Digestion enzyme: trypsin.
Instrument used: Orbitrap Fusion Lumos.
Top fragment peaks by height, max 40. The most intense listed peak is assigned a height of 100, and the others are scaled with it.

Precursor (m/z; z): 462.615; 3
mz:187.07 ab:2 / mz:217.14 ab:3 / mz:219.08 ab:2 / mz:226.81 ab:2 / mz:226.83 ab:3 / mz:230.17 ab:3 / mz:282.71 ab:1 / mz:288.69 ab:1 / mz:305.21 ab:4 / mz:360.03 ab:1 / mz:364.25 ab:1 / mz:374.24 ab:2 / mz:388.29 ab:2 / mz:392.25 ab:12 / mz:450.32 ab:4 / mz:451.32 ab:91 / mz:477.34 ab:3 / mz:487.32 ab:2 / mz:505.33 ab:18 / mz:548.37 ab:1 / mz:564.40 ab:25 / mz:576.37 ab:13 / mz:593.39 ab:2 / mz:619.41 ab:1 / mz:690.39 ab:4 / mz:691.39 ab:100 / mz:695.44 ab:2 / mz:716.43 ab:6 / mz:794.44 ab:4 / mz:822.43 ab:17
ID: (tmtpro)-SLADMIK(tmtpro)
ID confidence: very high
Lower-ranked matches: -
Chemical formula: C49[13C]14H110N10[15N]4O17S
Theoretical neutral mass: 1384.8245 Da
Bond coverage: 6 of 6
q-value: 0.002
Observed mass: 1384.823 Da
Residues the ladder does not order: none
Marked peaks:
m/z 187.07: int(AD)
m/z 282.71: y2++
m/z 305.21: tag ion
m/z 364.25: a1+
m/z 392.25: b1+
m/z 451.32: y1+
m/z 477.34: a2+
m/z 487.32: b2-H2O+
m/z 505.33: b2+
m/z 548.37: a3+
m/z 564.40: y2+
m/z 576.37: b3+
m/z 691.39: b4+
m/z 695.44: y3+
m/z 794.44: a5+
m/z 822.43: b5+